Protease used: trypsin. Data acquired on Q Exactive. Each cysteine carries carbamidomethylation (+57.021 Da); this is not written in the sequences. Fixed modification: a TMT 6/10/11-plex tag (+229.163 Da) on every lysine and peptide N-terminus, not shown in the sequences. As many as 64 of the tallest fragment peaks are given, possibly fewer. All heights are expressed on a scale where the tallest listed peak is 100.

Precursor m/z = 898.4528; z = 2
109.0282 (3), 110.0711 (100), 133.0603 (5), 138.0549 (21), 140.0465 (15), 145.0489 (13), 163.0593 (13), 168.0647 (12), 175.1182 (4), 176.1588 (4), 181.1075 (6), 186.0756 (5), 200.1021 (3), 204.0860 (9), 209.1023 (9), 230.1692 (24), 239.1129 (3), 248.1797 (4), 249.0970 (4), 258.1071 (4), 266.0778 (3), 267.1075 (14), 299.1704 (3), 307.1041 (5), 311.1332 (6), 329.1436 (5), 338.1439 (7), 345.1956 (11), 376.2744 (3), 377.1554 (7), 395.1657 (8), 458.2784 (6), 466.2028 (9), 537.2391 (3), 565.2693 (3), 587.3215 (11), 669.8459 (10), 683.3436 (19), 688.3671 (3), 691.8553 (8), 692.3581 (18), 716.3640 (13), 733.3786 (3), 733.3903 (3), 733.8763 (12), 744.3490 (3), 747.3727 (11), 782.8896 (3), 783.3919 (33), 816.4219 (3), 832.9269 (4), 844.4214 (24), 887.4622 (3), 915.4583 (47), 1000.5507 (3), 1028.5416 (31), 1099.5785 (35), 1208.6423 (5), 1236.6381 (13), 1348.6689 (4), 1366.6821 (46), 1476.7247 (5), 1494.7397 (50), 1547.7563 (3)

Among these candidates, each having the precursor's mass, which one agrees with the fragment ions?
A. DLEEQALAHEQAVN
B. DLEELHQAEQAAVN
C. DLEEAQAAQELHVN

Option A. How many b and y ions does each candidate match? 13 for A, 7 for B and 7 for C.

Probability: 0.99
Peak labels: {"110.07": "immonium H", "133.06": "y1+", "181.11": "internal AH-CO", "200.10": "internal QA", "209.10": "internal AH", "230.17": "cleaved tag", "239.11": "internal HE-CO", "249.10": "internal HE-H2O", "258.11": "internal EQ", "267.11": "internal HE", "299.17": "internal QAV", "311.13": "internal EQA-H2O", "329.14": "internal EQA", "338.14": "internal AHE", "345.20": "b1+", "377.16": "internal HEQ-H2O", "395.17": "internal HEQ", "458.28": "b2+", "466.20": "internal AHEQ", "587.32": "b3+", "683.34": "b10++", "688.37": "a4+", "716.36": "b4+", "747.37": "b11++", "782.89": "b12++", "816.42": "a5+", "844.42": "b5+", "887.46": "a6+", "915.46": "b6+", "1000.55": "a7+", "1028.54": "b7+", "1099.58": "b8+", "1208.64": "a9+", "1236.64": "b9+", "1547.76": "b12-NH3+"}